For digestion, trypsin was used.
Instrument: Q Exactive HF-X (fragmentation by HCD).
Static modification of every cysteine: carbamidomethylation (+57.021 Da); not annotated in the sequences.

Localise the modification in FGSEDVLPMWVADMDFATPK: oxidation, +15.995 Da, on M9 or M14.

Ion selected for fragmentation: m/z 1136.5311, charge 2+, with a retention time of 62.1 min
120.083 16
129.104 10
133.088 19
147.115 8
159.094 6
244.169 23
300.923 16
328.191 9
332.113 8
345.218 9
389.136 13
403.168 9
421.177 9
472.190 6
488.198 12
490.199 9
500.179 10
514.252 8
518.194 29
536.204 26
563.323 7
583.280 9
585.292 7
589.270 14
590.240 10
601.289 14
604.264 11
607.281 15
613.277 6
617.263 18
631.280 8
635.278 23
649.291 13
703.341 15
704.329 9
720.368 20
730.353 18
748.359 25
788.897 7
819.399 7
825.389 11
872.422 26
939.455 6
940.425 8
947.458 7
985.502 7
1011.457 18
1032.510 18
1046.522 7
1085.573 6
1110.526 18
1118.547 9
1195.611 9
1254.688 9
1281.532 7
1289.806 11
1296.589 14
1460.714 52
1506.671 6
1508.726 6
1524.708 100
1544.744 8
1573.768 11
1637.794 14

Judged by y7 at 825.389, y9 at 1011.457 and y10 at 1110.526, the fit is to M14 and not to M9. The site is M14, and the peptide is written FGSEDVLPMWVADM(+15.99)DFATPK.

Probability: 99%
Explained peaks: imm(F) = 120.083, y1-H2O = 129.104, y1 = 147.115, imm(W) = 159.094, y2 = 244.169, y3-NH3 = 328.191, internal SED = 332.113, y3 = 345.218, internal GSED = 389.136, b4-H2O = 403.168, b4 = 421.177, internal PMWV = 514.252, b5-H2O = 518.194, b5 = 536.204, y5 = 563.323, internal PMWVA = 585.292, a6 = 607.281, b6-H2O = 617.263, b6 = 635.278, a7 = 720.368, b7-H2O = 730.353, b7 = 748.359, y14++ = 819.399, y7 = 825.389, y8 = 940.425, y9-CH4SO = 947.458, y9 = 1011.457, y10-CH4SO = 1046.522, y10 = 1110.526, y13-CH4SO = 1460.714, y13 = 1524.708, y14 = 1637.794